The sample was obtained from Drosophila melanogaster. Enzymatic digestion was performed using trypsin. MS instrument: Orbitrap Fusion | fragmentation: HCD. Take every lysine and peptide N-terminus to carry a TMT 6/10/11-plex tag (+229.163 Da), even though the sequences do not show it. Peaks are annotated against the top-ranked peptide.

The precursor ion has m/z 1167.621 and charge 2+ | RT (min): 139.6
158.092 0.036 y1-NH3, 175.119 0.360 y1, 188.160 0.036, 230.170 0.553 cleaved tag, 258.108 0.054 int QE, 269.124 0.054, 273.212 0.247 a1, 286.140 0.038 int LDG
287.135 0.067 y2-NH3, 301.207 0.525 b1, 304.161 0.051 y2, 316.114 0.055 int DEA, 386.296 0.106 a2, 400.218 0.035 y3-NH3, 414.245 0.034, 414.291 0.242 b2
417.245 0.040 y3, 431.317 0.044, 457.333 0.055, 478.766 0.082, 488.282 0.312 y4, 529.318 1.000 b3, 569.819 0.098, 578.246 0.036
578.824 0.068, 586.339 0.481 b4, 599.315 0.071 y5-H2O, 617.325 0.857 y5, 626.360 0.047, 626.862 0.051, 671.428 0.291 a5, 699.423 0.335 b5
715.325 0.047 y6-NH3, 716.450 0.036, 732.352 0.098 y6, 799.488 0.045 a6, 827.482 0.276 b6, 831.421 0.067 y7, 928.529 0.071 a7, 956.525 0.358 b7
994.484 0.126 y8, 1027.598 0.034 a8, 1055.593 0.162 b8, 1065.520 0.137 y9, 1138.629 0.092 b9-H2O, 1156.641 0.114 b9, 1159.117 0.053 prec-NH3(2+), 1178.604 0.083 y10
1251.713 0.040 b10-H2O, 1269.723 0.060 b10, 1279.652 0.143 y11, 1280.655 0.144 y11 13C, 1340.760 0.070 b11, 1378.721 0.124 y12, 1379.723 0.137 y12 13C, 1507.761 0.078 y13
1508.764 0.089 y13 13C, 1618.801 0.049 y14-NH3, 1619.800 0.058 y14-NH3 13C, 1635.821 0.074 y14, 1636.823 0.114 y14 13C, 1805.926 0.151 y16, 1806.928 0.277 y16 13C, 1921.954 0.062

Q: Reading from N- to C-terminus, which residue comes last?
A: The residue is arginine (R).

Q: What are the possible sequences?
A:
#1 ALDGIQEVTLAYVDEAIER | 0.99